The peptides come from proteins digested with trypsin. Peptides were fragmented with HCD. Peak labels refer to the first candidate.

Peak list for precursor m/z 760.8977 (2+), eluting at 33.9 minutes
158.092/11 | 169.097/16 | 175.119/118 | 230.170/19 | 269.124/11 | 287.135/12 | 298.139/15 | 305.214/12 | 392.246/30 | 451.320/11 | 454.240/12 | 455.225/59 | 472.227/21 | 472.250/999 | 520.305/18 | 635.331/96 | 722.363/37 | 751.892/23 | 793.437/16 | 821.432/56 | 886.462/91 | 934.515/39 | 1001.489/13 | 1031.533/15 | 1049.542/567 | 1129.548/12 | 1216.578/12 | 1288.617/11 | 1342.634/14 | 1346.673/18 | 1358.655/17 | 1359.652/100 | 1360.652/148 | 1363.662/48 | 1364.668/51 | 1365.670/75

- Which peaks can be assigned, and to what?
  [(472.250, "y4"), (1049.542, "b7"), (175.119, "y1"), (635.331, "b3"), (886.462, "y8"), (455.225, "y4-NH3"), (821.432, "b5"), (934.515, "b6"), (722.363, "b4"), (392.246, "b1"), (751.892, "prec-H2O++"), (1346.673, "b10"), (520.305, "b2"), (793.437, "a5"), (169.097, "internal PA"), (298.139, "internal PAE"), (1031.533, "b7-H2O"), (1001.489, "y9"), (305.214, "cleaved tag"), (287.135, "y2-NH3"), (1129.548, "y10"), (454.240, "y4-H2O"), (158.092, "y1-NH3")]

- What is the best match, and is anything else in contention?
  {"[TMTpro]-SQDSVLDPAER": 0.99}

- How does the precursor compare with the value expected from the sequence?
  The calculated m/z equals 760.8974; accordingly, the error equals +0.4 ppm.

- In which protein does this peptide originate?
  Microtubule-actin cross-linking factor 1, isoforms 1/2/3/4 (Macf1, Q9QXZ0), residues 57 to 67.

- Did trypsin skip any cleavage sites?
  There are none.